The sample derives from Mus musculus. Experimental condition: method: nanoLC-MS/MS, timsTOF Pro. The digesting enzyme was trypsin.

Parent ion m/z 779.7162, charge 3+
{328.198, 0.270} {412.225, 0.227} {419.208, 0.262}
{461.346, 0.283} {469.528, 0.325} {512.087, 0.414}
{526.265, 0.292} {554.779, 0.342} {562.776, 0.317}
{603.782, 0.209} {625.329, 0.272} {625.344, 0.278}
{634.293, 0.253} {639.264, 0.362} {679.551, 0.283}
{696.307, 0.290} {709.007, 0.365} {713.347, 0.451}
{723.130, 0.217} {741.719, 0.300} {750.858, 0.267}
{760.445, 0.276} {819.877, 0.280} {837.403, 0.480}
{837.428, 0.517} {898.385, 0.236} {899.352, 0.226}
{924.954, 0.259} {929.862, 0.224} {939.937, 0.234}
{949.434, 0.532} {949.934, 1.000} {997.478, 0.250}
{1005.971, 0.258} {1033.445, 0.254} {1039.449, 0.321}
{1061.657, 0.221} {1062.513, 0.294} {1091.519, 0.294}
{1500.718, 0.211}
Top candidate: NVIIWGNHSSTQYPDVNH[Carbamidomethyl]AK, 35%; or something else, 65%
Neutral mass: 2336.127 Da
Fragment matches:
{328.198, 0.270} [n/a] {412.225, 0.227} [y3] {419.208, 0.262} [y7(2+)]
{461.346, 0.283} [n/a] {469.528, 0.325} [n/a] {512.087, 0.414} [n/a]
{526.265, 0.292} [y4] {554.779, 0.342} [b10(2+)] {562.776, 0.317} [n/a]
{603.782, 0.209} [n/a] {625.329, 0.272} [n/a] {625.344, 0.278} [y5]
{634.293, 0.253} [n/a] {639.264, 0.362} [n/a] {679.551, 0.283} [n/a]
{696.307, 0.290} [n/a] {709.007, 0.365} [n/a] {713.347, 0.451} [n/a]
{723.130, 0.217} [n/a] {741.719, 0.300} [n/a] {750.858, 0.267} [b13(2+)]
{760.445, 0.276} [n/a] {819.877, 0.280} [n/a] {837.403, 0.480} [n/a]
{837.428, 0.517} [y7] {898.385, 0.236} [n/a] {899.352, 0.226} [n/a]
{924.954, 0.259} [n/a] {929.862, 0.224} [n/a] {939.937, 0.234} [n/a]
{949.434, 0.532} [y16(2+)] {949.934, 1.000} [y16(2+) M+1] {997.478, 0.250} [y17-NH3(2+)]
{1005.971, 0.258} [y17(2+)] {1033.445, 0.254} [n/a] {1039.449, 0.321} [n/a]
{1061.657, 0.221} [n/a] {1062.513, 0.294} [y18(2+)] {1091.519, 0.294} [b10-NH3]
{1500.718, 0.211} [b13]